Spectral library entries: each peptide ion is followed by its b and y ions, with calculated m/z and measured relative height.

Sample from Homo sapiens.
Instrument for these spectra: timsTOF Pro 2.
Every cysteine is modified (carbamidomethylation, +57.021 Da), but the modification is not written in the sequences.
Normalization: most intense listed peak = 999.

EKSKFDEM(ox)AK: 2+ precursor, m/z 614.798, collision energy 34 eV
609.255;478 = y5
620.340;706 = b5
756.323;815 = y6
864.410;717 = b7
884.418;619 = y7
971.450;999 = y8

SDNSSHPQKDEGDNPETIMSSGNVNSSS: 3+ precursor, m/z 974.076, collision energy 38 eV
394.157;735 = y4
404.141;829 = b4
628.232;443 = b6
664.290;528 = y7
751.322;575 = y8
838.354;735 = y9
869.351;999 = b16++
919.875;94 = b17++
969.394;594 = y10
976.417;792 = b18++
1082.478;122 = y11
1085.453;848 = b20++
1128.969;622 = b21++
1183.526;226 = y12
1264.036;302 = b24++
1321.057;603 = b25++

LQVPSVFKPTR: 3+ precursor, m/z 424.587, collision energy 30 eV
242.150;235 = b2
373.219;438 = y3
374.229;428 = y6++
417.745;469 = y7++
466.272;785 = y8++
501.314;377 = y4
648.383;708 = y5
747.451;168 = y6
771.440;367 = b7
834.483;999 = y7
931.536;770 = y8

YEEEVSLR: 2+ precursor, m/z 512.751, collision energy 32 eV
293.113;697 = b2
375.235;315 = y3
422.156;333 = b3
474.303;440 = y4
551.198;311 = b4
603.346;644 = y5
732.389;999 = y6
861.431;861 = y7

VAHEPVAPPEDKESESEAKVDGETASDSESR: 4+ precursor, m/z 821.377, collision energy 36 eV
262.151;395 = y2
308.172;363 = b3
437.214;999 = b4
534.267;337 = b5
593.253;198 = y5
626.768;342 = y12++
633.336;438 = b6
680.285;235 = y6
690.815;342 = y13++
700.346;475 = b13++
704.373;320 = b7
751.322;315 = y7
790.855;374 = y15++
801.425;246 = b8
852.369;272 = y8
898.893;267 = y17++
916.421;310 = b17++
1006.930;518 = y19++
1015.987;347 = b19++
1027.521;155 = b10
1038.433;182 = y10
1070.977;390 = y20++
1142.548;374 = b11
1153.460;475 = y11
1216.067;358 = b23++
1252.529;337 = y12
1380.624;363 = y13

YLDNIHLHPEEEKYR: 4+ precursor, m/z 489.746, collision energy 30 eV
466.277;341 = y3
475.733;999 = y7++
544.262;426 = y8++
595.320;104 = y4
600.804;379 = y9++
724.362;251 = y5
756.367;275 = b6
782.897;402 = y12++
840.410;393 = y13++
853.405;204 = y6
869.452;90 = b7
950.458;601 = y7
1087.517;47 = y8

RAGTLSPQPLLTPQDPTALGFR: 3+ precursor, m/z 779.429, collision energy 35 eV
406.225;557 = b8++
454.751;734 = b9++
492.293;477 = y4
499.299;760 = b5
511.293;521 = b10++
551.288;796 = y10++
567.835;486 = b11++
586.331;769 = b6
601.812;999 = y11++
618.359;858 = b12++
683.383;539 = b7
761.430;787 = y7
763.422;955 = y14++
811.442;742 = b8
875.978;513 = y16++
876.457;486 = y8
1004.516;451 = y9
1021.579;442 = b10
1101.569;460 = y10
1134.663;804 = b11
1202.616;80 = y11
1235.711;469 = b12
1525.837;362 = y14